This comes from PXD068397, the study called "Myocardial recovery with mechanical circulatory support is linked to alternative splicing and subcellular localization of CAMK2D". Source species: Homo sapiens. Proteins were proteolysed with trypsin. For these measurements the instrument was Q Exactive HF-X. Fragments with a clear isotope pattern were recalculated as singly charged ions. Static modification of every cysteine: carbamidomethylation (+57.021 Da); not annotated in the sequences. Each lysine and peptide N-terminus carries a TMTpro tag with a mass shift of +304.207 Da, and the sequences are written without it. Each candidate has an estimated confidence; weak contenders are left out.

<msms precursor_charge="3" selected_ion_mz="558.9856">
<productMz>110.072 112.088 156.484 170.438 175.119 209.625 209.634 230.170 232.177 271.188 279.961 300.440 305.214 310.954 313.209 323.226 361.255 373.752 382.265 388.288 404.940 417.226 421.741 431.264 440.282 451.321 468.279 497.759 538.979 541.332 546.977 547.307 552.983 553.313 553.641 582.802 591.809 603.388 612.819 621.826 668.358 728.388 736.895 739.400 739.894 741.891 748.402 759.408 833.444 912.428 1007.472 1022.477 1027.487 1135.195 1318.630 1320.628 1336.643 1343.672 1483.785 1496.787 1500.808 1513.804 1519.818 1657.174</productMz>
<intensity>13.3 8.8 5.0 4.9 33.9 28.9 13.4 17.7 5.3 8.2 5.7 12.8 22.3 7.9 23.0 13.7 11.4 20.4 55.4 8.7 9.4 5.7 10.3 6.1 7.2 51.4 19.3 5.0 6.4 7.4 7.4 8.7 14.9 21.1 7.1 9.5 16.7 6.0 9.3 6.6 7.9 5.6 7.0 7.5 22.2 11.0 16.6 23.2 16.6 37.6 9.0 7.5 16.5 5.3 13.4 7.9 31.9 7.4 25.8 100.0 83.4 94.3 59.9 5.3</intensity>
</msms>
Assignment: YAEEDRRK (0.80) or other (0.20)
Assignments:
mz,ion
112.088,imm. R-NH3
305.214,intact tag
373.752,y3-NH3++
382.265,y3++
431.264,y4-NH3++
440.282,a1
451.321,y1
468.279,b1
552.983,precursor-H2O+++
553.313,precursor-NH3+++
612.819,b7++
668.358,b3
912.428,b5